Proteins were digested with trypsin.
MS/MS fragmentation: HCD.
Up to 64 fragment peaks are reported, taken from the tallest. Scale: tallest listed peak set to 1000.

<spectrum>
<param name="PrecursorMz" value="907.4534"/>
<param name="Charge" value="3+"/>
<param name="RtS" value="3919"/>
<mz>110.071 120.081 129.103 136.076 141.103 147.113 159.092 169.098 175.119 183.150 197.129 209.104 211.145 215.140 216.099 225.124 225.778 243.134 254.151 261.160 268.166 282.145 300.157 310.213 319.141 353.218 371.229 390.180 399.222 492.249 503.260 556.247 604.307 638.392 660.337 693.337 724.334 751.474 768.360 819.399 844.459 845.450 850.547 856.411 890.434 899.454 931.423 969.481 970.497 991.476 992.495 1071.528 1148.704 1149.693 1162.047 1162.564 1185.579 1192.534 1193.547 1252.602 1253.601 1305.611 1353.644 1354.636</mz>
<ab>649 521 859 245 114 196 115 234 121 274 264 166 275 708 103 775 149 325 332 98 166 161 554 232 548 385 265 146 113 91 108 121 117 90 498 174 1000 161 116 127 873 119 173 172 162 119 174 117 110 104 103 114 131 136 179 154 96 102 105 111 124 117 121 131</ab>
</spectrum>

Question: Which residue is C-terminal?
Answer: Y = tyrosine.

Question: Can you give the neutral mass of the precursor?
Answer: (m/z − 1.00728) × 3 = 2719.338 Da.

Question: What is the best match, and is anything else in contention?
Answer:
* ELGVPIVMHDYLTGGFTANTTLAHY (secure)

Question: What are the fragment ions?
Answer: 319.141: y2, 390.180: y3, 503.260: y4, 604.307: y5, 819.399: y7, 890.434: y8, 991.476: y9, 1252.602: y12, 1353.644: y13, 243.134: b2, 300.157: b3, 399.222: b4, 225.124: b2-18, 282.145: b3-18, 215.140: a2, 371.229: a4, 216.099: int TGG, 254.151: int GVP, 310.213: int VPI, 693.337: int PIVMHD, 110.071: imm(H), 120.081: imm(F), 136.076: imm(Y), 1253.601: y12 iso1, 1354.636: y13 iso1

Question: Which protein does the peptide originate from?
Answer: Ribulose bisphosphate carboxylase large chain (rbcL, P11383), residues 259 to 283 (other genes whose proteins hold it: 4).

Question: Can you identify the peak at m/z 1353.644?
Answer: You are looking at y13 at m/z 1353.644, which corresponds to the last 13 residues (TGGFTANTTLAHY), charge 1+.

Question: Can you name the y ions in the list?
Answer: y2, y3, y4, y5, y7, y8, y9, y12 and y13.

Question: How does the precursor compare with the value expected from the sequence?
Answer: theoretical_mz=907.4511; error=+2.5 ppm.